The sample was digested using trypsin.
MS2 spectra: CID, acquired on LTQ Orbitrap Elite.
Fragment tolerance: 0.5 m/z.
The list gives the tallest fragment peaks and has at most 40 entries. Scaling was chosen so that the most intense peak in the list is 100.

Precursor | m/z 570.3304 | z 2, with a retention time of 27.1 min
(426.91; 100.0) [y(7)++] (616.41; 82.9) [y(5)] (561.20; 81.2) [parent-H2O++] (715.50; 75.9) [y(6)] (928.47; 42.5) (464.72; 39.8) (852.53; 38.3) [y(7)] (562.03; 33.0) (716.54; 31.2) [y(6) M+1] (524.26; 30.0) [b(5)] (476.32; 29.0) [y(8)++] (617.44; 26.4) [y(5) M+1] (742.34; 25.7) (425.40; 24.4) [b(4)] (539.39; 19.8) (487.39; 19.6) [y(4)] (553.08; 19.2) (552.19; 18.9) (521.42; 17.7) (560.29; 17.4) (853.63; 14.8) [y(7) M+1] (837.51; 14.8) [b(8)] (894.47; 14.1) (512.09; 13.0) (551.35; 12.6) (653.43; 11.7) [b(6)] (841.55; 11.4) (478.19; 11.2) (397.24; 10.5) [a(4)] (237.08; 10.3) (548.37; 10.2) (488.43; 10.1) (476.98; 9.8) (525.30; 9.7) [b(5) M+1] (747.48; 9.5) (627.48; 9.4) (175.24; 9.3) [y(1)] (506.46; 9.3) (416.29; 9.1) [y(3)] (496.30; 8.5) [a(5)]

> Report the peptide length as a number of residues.
Residue count: 10.

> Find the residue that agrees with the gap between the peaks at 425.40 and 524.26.
Gap 98.86: valine (V), residue mass 99.07.

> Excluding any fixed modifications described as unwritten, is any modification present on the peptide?
No.

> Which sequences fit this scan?
TSVHVEALKR (0.99)

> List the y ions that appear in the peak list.
y1, y3, y4, y5, y6, y7 and y8.

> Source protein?
G-D-glutamyl-meso-diaminopimelate peptidase (HNR31_000222, A0A7V9Z3T7), residues 61 to 70.

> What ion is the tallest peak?
The ion y(7)++ accounts for m/z 426.91: the last 7 residues (HVEALKR), charge 2+.

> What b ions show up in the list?
b4, b5, b6 and b8.